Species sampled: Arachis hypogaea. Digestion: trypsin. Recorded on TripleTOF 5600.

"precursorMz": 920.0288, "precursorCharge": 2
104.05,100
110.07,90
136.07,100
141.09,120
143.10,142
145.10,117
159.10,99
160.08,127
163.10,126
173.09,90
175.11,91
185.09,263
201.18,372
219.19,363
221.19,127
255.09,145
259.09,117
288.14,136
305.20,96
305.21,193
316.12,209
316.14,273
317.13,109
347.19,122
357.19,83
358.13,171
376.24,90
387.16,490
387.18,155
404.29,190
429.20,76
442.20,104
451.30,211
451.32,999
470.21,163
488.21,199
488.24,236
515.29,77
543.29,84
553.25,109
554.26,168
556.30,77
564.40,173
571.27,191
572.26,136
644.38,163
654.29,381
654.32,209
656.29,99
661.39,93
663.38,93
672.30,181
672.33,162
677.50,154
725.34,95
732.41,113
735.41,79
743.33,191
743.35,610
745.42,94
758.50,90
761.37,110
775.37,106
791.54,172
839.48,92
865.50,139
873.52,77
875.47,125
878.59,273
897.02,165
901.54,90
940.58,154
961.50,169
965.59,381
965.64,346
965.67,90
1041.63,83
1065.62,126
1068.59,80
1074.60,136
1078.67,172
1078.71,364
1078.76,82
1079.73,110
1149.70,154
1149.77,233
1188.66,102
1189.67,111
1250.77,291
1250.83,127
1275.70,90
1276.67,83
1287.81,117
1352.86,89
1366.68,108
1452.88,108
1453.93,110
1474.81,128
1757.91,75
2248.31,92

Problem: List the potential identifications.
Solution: (+42.01)-AAMATTTALSSNLIK(+304.21) 99%

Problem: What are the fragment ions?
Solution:
  185.09 b2
  288.14 a3
  305.21 whole tag
  387.16 b4
  451.32 y1
  470.21 b5-H2O
  488.21 b5
  564.40 y2
  672.30 b7-H2O
  677.50 y3
  743.33 b8-H2O
  791.54 y4
  965.59 y6
  1078.67 y7
  1149.70 y8
  1250.77 y9
  1452.88 y11

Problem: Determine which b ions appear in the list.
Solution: b2, b4 and b5.